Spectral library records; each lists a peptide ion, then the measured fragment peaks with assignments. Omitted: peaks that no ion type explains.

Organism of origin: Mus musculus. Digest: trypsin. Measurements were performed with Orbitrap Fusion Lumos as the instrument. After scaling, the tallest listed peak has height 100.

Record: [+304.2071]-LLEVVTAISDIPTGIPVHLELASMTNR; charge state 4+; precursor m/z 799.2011
110.071 5 immonium H
157.133 2 internal AI-CO
171.112 2 internal GI
173.092 2 internal TA
175.119 3 y1
181.097 2 internal PT-H2O
183.112 8 internal VT-H2O
185.128 2 internal AI
199.107 4 internal PT
201.123 4 internal VT
238.118 10 internal PTG-H2O
251.150 3 internal HL
256.129 17 internal PTG
298.140 3 internal ISD-H2O
316.150 4 internal ISD
334.187 6 internal PVH
369.213 8 internal IPTG
418.298 10 b1
447.271 3 internal IPVH
521.249 2 y4
531.382 10 b2
576.313 4 internal PVHLE
608.281 5 y5
632.430 2 a3
660.424 67 b3
679.318 8 y6
689.397 3 internal PVHLEL
731.498 3 a4
741.482 2 b4-H2O
759.492 72 b4
792.402 12 y7
858.560 27 b5
921.444 20 y8
941.598 50 b6-H2O
959.608 19 b6
1012.635 26 b7-H2O
1030.645 7 b7
1034.527 22 y9
1171.587 33 y10
1270.655 6 y11
1323.682 2 y25-NH3 2+
1345.786 3 b10
1349.694 3 y12-H2O
1350.684 5 y12-NH3
1367.706 100 y12
1480.791 2 y13
1537.812 5 y14
1638.859 6 y15
1717.896 3 y16-H2O
1735.912 27 y16
1848.996 2 y17
Probability: 0.99

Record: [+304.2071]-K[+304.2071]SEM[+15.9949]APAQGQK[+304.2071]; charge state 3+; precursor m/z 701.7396
297.155 8 internal PAQ
305.213 48 whole tag
451.319 100 y1
550.816 12 b4 2+
579.380 17 y2
636.398 57 y3
737.514 13 b1
747.430 17 y4-NH3
764.457 22 y4
835.493 16 y5
932.545 68 y6
953.588 61 b3
1036.625 14 b4-CH4SO
1107.662 50 b5-CH4SO
1171.661 20 b5
Probability: 0.99

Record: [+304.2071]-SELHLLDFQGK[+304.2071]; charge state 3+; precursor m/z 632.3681
110.071 60 immonium H
120.080 9 immonium F
223.155 4 internal LH-CO
251.150 5 internal LH
305.214 12 whole tag
342.202 3 internal LLD
392.246 5 b1
451.319 25 y1
479.261 4 internal HLLD
493.294 3 a2
503.277 2 b2-H2O
508.341 31 y2
521.288 33 b2
606.377 12 a3
619.373 7 y3-NH3
634.372 100 b3
636.399 10 y3
743.436 25 a4
771.431 87 b4
783.467 12 y4
856.520 3 a5
881.467 2 y5-NH3
884.515 16 b5
898.494 12 y5
1011.577 8 y6
1112.626 26 b7
Probability: 0.99

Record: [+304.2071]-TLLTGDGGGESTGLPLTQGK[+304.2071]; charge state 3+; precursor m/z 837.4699
183.149 41 internal LP-CO
187.071 14 internal GE
211.144 25 internal LP
268.165 18 internal GLP
274.103 12 internal TGD
305.214 44 whole tag
312.191 12 internal PLT
406.261 34 b1
451.319 100 y1
491.314 15 y2-NH3
508.341 77 y2
519.345 39 b2
619.372 12 y3-NH3
632.429 75 b3
636.399 31 y3
733.476 53 b4
737.446 48 y4
790.497 10 b5
905.524 55 b6
929.573 12 y6-H2O
947.582 90 y6
962.544 14 b7
1001.555 22 b8-H2O
1019.566 27 b8
1058.580 9 b9-H2O
1076.589 26 b9
1205.630 23 b10
1450.735 12 b13
Probability: 0.99

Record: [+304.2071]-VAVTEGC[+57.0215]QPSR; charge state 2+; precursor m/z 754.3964
158.092 9 y1-NH3
175.119 29 y1
245.124 15 y2-NH3
288.119 7 internal TEG
305.214 34 whole tag
342.177 56 y3-NH3
346.118 7 internal GC[+57.0215]Q
359.203 35 y3
376.287 35 a1
404.282 54 b1
448.149 5 internal TEGC[+57.0215]
470.235 9 y4-NH3
475.319 45 b2
487.262 12 y4
546.393 5 a3
574.388 31 b3
647.292 6 y5
657.425 5 b4-H2O
675.435 16 b4
687.287 6 y6-NH3
704.314 100 y6
804.477 12 b5
833.355 13 y7
861.499 12 b6
934.403 24 y8
993.534 5 a7
1021.529 7 b7
1033.471 21 y9
1104.508 60 y10
1149.585 5 b8
1507.788 79 parent
Probability: 0.99